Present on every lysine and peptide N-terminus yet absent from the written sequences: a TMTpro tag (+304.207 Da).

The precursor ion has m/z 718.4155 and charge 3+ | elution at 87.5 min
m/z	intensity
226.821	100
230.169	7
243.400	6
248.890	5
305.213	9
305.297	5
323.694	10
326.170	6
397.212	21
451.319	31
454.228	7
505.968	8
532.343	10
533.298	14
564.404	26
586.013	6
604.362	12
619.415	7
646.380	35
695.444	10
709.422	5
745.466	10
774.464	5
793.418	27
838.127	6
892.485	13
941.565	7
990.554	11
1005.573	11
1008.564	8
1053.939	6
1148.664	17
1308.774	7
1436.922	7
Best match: GGNLM[+15.9949]VLPLDQMLK [99%]
Modified residues: oxidation on M5; Chemical formula: C83[13C]14H167N19[15N]4O26S2; Calculated mass: 2152.2245 Da; Mass error: +0.1 ppm; Share of listed intensity explained: 45%; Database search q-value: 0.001; Neutral mass: 2152.225 Da
Fragment annotation:
  305.21 cleaved tag
  326.17 internal PLD
  451.32 y1
  454.23 internal PLDQ
  533.30 b3
  564.40 y2
  646.38 b4
  695.44 y3
  793.42 b5
  892.49 b6
  941.57 b7-64
  1005.57 b7
  1148.66 y7

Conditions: enzyme=trypsin. Acquisition instrument: Orbitrap Fusion Lumos.